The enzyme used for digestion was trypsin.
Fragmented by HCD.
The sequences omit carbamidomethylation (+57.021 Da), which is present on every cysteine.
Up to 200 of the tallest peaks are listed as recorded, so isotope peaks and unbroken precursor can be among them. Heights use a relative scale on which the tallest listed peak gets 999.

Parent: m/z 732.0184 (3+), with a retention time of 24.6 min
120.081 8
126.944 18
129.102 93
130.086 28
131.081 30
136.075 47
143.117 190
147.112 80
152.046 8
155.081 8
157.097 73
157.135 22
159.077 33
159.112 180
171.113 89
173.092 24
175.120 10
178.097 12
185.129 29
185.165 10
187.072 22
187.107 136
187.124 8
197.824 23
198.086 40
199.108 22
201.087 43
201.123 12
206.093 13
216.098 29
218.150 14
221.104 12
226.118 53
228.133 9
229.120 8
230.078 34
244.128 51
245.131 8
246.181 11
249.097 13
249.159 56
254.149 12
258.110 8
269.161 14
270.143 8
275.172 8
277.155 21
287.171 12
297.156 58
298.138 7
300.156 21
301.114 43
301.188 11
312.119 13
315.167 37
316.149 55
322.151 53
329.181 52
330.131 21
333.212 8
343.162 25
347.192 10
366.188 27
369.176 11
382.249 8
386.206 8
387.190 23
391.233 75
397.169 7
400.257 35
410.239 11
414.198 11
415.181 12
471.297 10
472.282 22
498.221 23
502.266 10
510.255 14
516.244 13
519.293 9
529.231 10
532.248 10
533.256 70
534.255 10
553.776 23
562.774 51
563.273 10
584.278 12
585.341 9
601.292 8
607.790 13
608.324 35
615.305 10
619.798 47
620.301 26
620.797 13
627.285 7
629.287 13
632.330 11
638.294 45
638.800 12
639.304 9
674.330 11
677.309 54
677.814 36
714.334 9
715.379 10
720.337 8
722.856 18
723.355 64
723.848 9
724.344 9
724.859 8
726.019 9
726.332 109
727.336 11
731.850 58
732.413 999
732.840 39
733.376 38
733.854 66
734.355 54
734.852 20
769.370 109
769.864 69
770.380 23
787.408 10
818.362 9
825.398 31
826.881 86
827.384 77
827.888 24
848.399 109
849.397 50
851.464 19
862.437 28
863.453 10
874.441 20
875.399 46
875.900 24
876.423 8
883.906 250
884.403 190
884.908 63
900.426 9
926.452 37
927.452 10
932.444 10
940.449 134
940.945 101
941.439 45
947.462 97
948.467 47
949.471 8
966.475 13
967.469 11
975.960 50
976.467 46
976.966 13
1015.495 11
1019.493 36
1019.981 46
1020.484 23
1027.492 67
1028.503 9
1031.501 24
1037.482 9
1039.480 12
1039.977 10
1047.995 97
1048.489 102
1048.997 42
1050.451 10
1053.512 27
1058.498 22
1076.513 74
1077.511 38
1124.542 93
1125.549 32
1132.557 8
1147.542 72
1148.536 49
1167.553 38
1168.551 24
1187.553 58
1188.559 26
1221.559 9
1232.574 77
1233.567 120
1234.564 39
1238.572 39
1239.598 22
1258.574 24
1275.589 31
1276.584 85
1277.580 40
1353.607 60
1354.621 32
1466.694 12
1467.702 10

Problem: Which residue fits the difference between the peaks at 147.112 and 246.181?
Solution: They sit 99.069 apart, and that matches valine (V) (residue mass 99.068).

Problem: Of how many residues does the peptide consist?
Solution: 22 residues long.

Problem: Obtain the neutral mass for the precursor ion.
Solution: 2193.033 Da, which is the difference m/z − 1.00728 multiplied by 3.

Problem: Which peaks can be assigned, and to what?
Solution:
| m/z | ion |
|---|---|
| 129.102 | a2 |
| 130.086 | y1-NH3 |
| 131.081 | int SA-CO |
| 147.112 | y1 |
| 157.097 | b2 |
| 157.135 | int AL-CO |
| 159.077 | int SA |
| 159.112 | int SV-CO |
| 185.129 | int AL |
| 187.072 | int DA |
| 187.107 | int SV |
| 198.086 | int GSA-H2O |
| 201.123 | int LD-CO |
| 216.098 | int GSA |
| 226.118 | b3-H2O |
| 228.133 | int LN |
| 229.120 | int LD |
| 230.078 | int ND |
| 244.128 | b3 |
| 245.131 | b3 13C |
| 246.181 | y2 |
| 287.171 | a4 |
| 297.156 | b4-H2O |
| 300.156 | int DAL |
| 301.114 | int NDA |
| 315.167 | b4 |
| 329.181 | int GSAL |
| 333.212 | y3 |
| 343.162 | int LND |
| 386.206 | int SALN |
| 410.239 | b5-H2O |
| 414.198 | int ALND |
| 415.181 | int DALD |
| 584.278 | y11^2 |
| 608.324 | y6 |
| 619.798 | y12^2 |
| 620.301 | y12^2 13C |
| 620.797 | y12^2 13C2 |
| 677.309 | y13^2 |
| 677.814 | y13^2 13C |
| 723.355 | y7 |
| 726.019 | prec-H2O^3 |
| 726.332 | prec-NH3^3 |
| 733.854 | y14^2 |
| 734.355 | y14^2 13C |
| 734.852 | y14^2 13C2 |
| 769.370 | y15^2 |
| 818.362 | y16-NH3^2 |
| 826.881 | y16^2 |
| 827.384 | y16^2 13C |
| 827.888 | y16^2 13C2 |
| 875.399 | y17-NH3^2 |
| 875.900 | y17-NH3^2 13C |
| 883.906 | y17^2 |
| 884.403 | y17^2 13C |
| 884.908 | y17^2 13C2 |
| 940.449 | y18^2 |
| 940.945 | y18^2 13C |
| 941.439 | y18^2 13C2 |
| 966.475 | y9 |
| 967.469 | y9 13C |
| 975.960 | y19^2 |
| 976.467 | y19^2 13C |
| 976.966 | y19^2 13C2 |
| 1019.493 | y20^2 |
| 1027.492 | b11 |
| 1028.503 | b11 13C |
| 1039.480 | y21-NH3^2 |
| 1039.977 | y21-NH3^2 13C |
| 1047.995 | y21^2 |
| 1048.489 | y21^2 13C |
| 1048.997 | y21^2 13C2 |
| 1053.512 | y10 |
| 1167.553 | y11 |
| 1168.551 | y11 13C |
| 1221.559 | y12-NH3 |
| 1238.572 | y12 |
| 1353.607 | y13 |
| 1354.621 | y13 13C |
| 1466.694 | y14 |
| 1467.702 | y14 13C |

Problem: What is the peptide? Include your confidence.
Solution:
1) VGSALNDALDANSDKDSTSSVK, probability 99%

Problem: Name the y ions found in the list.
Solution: y1, y2, y3, y6, y7, y9, y10, y11, y12, y13, y14, y15, y16, y17, y18, y19, y20 and y21.

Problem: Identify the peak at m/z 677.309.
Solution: At m/z 677.309 the ion is y13^2, which denotes the last 13 residues (DANSDKDSTSSVK), charge 2+.

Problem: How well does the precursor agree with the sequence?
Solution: Calculated m/z 732.0205 implies an error of -2.9 ppm.